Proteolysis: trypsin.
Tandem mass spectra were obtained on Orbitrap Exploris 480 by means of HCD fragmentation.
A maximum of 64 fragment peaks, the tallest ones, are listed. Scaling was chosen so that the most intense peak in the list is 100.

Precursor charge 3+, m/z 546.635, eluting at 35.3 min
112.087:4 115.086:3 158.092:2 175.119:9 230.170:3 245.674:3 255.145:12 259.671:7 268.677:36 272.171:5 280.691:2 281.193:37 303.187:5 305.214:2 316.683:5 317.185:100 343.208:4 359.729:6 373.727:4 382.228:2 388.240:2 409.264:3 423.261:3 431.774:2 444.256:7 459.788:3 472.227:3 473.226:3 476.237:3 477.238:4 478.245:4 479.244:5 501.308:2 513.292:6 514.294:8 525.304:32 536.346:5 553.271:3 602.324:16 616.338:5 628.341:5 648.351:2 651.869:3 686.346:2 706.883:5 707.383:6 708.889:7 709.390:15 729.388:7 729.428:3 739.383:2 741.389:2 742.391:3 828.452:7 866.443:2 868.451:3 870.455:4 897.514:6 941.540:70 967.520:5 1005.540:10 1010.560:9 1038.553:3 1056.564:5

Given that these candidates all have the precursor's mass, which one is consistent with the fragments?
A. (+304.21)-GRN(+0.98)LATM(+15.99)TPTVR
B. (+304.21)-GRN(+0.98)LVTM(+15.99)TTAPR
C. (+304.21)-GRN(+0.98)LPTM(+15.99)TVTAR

B, i.e. (+304.21)-GRN(+0.98)LVTM(+15.99)TTAPR. Matches among the b and y ions: 5 for A, 10 for B and 5 for C.

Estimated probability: 0.99
Fragment matches:
112.087: R-NH3 immonium
158.092: y1-NH3
175.119: y1
255.145: y2-NH3
259.671: b2 2+
272.171: y2
305.214: cleaved tag
317.185: b3 2+
343.208: y3
373.727: b4 2+
423.261: b5 2+
444.256: y4
501.308: b2-NH3
525.304: prec-CH4SO 3+
616.338: b3-NH3
628.341: y6-CH4SO
648.351: b9 2+
729.388: y7-CH4SO
828.452: y8-CH4SO
941.540: y9-CH4SO
1005.540: y9
1056.564: y10-CH4SO